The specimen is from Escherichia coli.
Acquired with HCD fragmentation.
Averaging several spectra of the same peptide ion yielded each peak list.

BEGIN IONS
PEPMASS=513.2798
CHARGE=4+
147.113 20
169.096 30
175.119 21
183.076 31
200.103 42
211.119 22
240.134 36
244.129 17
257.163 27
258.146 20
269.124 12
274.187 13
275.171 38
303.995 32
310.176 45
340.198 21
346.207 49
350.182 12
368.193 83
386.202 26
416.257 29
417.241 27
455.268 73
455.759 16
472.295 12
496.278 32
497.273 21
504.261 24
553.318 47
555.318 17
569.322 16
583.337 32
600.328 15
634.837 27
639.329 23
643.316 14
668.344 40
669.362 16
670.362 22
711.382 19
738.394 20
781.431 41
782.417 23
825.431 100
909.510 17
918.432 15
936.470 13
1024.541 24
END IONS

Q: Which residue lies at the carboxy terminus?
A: The residue is arginine (R).

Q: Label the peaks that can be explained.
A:
y1+ 175.119
b2-NH3+ 211.119
b3-NH3+ 310.176
y3+ 416.257
b4+ 455.268
y8-NH3++ 504.261
y4+ 553.318
y9++ 569.322
b5+ 583.337
y10++ 634.837
y5+ 668.344
y11++ 670.362
b6+ 711.382
y6+ 781.431
b7+ 782.417
y7+ 909.510
y8+ 1024.541

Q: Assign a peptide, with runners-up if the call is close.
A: ARVQQQAMIDKLDHLQR (confident)

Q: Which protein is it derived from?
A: Glycosyl hydrolase DigH (digH, P64426), residues 84 to 100.